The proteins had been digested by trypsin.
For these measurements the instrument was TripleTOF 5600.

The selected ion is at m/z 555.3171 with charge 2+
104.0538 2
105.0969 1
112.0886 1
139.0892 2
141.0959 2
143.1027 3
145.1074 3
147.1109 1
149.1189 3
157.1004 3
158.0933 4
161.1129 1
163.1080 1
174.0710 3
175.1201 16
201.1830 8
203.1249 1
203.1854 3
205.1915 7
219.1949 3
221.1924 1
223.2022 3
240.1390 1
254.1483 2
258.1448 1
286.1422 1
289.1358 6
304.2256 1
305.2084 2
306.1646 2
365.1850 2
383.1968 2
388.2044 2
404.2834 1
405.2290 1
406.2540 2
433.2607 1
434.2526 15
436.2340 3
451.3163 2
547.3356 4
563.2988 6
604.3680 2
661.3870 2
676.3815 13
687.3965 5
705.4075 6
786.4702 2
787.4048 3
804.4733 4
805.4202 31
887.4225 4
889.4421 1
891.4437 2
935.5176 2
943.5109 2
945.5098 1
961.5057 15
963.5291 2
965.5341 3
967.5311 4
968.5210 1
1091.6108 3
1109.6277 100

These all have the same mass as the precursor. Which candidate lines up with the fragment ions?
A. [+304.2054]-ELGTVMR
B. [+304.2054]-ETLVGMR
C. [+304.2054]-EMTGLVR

Option A, [+304.2054]-ELGTVMR.

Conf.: 99%
Peak annotations: 104.05: M immonium, 112.09: R-NH3 immonium, 158.09: y1-NH3, 175.12: y1, 258.14: internal GTV, 289.14: y2-NH3, 306.16: y2, 388.20: y3-NH3, 405.23: y3, 406.25: a1, 434.25: b1, 547.34: b2, 563.30: y5, 604.37: b3, 676.38: y6, 687.40: b4-H2O, 705.41: b4, 786.47: b5-H2O, 804.47: b5, 935.52: b6, 1109.63: precursor